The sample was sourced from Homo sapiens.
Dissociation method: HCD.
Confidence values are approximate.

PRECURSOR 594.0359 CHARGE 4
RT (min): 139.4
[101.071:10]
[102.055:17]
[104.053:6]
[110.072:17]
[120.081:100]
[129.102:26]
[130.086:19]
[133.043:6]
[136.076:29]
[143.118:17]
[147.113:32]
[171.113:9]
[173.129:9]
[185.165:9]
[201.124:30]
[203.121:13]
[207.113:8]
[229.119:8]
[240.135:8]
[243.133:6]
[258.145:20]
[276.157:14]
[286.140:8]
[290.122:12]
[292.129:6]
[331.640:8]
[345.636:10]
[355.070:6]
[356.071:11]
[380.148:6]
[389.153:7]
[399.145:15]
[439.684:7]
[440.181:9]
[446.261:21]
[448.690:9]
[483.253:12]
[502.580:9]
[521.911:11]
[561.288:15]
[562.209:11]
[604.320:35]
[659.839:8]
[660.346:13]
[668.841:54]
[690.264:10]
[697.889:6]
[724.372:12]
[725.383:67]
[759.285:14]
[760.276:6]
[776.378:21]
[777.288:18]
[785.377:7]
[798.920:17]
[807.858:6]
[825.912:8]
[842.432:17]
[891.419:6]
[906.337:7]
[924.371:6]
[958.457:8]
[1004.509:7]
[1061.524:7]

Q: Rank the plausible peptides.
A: C(+57.02)THYQSFLEYREVVDGLEK 0.99

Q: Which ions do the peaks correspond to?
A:
mz,ion
101.071,immonium Q
102.055,immonium E
110.072,immonium H
120.081,immonium F
129.102,y1-18
130.086,y1-17
133.043,a1
136.076,immonium Y
143.118,int. GL-28
147.113,y1
171.113,int. GL
201.124,int. EV-28
229.119,int. EV
243.133,int. LE
258.145,y2-18
276.157,y2
286.140,int. DGL
292.129,int. YQ
345.636,b5(2+)
380.148,b6-18(2+)
389.153,b6(2+)
399.145,b3
446.261,y4
561.288,y5
562.209,b4
604.320,y10(2+)
659.839,y11-18(2+)
660.346,y11-18(2+) 13C
668.841,y11(2+)
690.264,b5
725.383,y12(2+)
759.285,b6-18
760.276,b6-17
798.920,y13(2+)
807.858,b12(2+)
842.432,y14(2+)
924.371,b7

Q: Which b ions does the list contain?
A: b3, b4, b5, b6, b7 and b12.

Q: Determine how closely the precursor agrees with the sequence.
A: Error in ppm: +1.6 (calculated m/z 594.0350).

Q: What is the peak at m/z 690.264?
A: The ion at m/z 690.264 is b5, corresponding to the first 5 residues (CTHYQ), charge 1+.

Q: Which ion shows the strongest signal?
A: The signal at m/z 120.081 is annotated immonium F: the immonium ion of phenylalanine.